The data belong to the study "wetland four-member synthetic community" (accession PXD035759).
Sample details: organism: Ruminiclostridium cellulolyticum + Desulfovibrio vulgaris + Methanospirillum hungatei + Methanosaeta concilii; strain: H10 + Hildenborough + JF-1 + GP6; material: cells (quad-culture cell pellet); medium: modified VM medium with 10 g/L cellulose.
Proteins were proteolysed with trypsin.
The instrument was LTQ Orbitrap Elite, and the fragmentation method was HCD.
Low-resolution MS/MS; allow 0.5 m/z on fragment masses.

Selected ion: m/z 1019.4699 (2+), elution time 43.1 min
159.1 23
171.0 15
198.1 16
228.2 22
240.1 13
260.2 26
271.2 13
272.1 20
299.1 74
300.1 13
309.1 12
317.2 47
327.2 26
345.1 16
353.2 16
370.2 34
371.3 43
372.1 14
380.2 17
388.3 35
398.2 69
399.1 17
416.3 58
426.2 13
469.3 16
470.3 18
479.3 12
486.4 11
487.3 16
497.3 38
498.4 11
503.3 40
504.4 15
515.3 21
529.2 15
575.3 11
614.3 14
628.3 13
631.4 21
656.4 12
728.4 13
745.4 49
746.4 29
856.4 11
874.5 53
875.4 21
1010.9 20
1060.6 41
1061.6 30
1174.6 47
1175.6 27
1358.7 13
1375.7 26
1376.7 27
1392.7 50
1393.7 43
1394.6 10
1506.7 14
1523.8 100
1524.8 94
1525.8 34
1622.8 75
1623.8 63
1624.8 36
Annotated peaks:
ion	m/z
b3-H2O	198.1
y2	260.2
b4-H2O	299.1
b4	317.2
y3-NH3	371.3
y3-NH3 isotope	372.1
y3	388.3
b5-H2O	398.2
b5-H2O isotope	399.1
b5	416.3
y4-NH3	486.4
a6	487.3
b6-H2O	497.3
b6-H2O isotope	498.4
y4	503.3
y4 isotope	504.4
b6	515.3
y5-NH3	614.3
b7-H2O	628.3
y5	631.4
y6-NH3	728.4
y6	745.4
y6 isotope	746.4
y7-H2O	856.4
y7	874.5
y7 isotope	875.4
y8	1060.6
y8 isotope	1061.6
y9	1174.6
y9 isotope	1175.6
y10-NH3	1375.7
y10-NH3 isotope	1376.7
y10	1392.7
y10 isotope	1393.7
y11-NH3	1506.7
y11	1523.8
y11 isotope	1524.8
y12	1622.8
y12 isotope	1623.8
Proposed peptide: ASGTVVMW[Dioxidation]NWENQDQLK - 0.90
Formula: C88H132N24O30S
Calculated mass: 2036.9262 Da
Precursor error: -0.5 ppm
Share of listed intensity explained: 76%
Bonds covered: 12 of 16
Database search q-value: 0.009
Protein match: Extracellular solute-binding protein family 1 (Ccel_2112, B8I424)
Residues: 59-75
Residues the ladder does not order: A1-T4, L16-K17